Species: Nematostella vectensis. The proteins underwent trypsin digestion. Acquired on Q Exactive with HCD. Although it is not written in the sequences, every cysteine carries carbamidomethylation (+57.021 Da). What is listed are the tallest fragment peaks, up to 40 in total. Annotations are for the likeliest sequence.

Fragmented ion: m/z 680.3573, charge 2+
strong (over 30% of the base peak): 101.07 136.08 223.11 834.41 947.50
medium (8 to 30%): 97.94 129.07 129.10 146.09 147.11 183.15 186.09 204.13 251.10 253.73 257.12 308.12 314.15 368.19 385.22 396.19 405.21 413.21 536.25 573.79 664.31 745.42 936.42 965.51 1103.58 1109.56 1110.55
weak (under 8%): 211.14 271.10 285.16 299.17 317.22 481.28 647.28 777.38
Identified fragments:
- 147.11: y1 +K
- 405.21: y4 +GSN
- 536.25: y5 +M
- 664.31: y6 +Q
- 834.41: y8 +GL
- 947.50: y9 +I
- 1103.58: y11 +GV
- 129.07: b2 +AG
- 257.12: b3 +Q
- 314.15: b4 +G
- 413.21: b5 +V
- 129.10: y1-H2O
- 647.28: y6-NH3
- 396.19: b5-NH3
- 101.07: a2
- 385.22: a5
- 186.09: GQ internal
- 285.16: QGV internal
- 299.17: GLQ internal
Likeliest peptide: AGQGVIGLQMGSNK
Posterior probability: 0.99
Mods: none | Precursor error: +1.8 ppm | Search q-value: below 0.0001 | Species: Nematostella vectensis | Precursor neutral mass: 1358.700 Da